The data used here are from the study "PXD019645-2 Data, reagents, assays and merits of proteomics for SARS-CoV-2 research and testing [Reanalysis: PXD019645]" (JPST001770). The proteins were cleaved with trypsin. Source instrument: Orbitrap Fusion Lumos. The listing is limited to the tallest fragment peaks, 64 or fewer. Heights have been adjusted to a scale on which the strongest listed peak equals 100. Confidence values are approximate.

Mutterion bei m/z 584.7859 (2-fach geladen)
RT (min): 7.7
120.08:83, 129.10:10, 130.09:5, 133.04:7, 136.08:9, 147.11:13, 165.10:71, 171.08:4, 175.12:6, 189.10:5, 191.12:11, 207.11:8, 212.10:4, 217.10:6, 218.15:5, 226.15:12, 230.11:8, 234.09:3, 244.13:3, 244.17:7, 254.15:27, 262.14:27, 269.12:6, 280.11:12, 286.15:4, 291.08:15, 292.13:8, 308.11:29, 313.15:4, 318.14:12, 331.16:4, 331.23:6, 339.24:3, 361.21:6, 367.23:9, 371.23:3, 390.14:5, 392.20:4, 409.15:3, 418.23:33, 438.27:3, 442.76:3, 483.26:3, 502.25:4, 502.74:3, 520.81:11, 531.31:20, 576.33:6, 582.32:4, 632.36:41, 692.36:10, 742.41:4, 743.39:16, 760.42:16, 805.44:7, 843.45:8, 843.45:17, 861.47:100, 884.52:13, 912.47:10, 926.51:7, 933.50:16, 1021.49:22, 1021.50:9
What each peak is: 147.11 -> y1; 262.14 -> y2; 361.21 -> y3; 418.23 -> y4; 531.31 -> y5; 632.36 -> y6; 760.42 -> y7; 861.47 -> y8; 1021.49 -> y9; 308.11 -> b2; 409.15 -> b3; 129.10 -> y1-18; 130.09 -> y1-17; 244.13 -> y2-18; 742.41 -> y7-18; 743.39 -> y7-17; 843.45 -> y8-18; 502.25 -> y9-18^2; 280.11 -> a2; 212.10 -> TQ-18 internal; 230.11 -> TQ internal; 313.15 -> TQT-18 internal; 331.16 -> TQT internal; 371.23 -> TLGV internal; 390.14 -> C[+57.0215]TQ internal; 120.08 -> F immonium; 133.04 -> C(cam) immonium
Best candidate: FC[+57.0215]TQTLGVDK
Match confidence: very high, 99%
Other possibilities: none close
PTMs: carbamidomethylation on C2
Formula: C50H81N13O17S
Calculated mass: 1167.5594 Da
Precursor error: -1.8 ppm
Bonds covered: 9 of 9
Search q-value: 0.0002
Observed mass: 1167.557 Da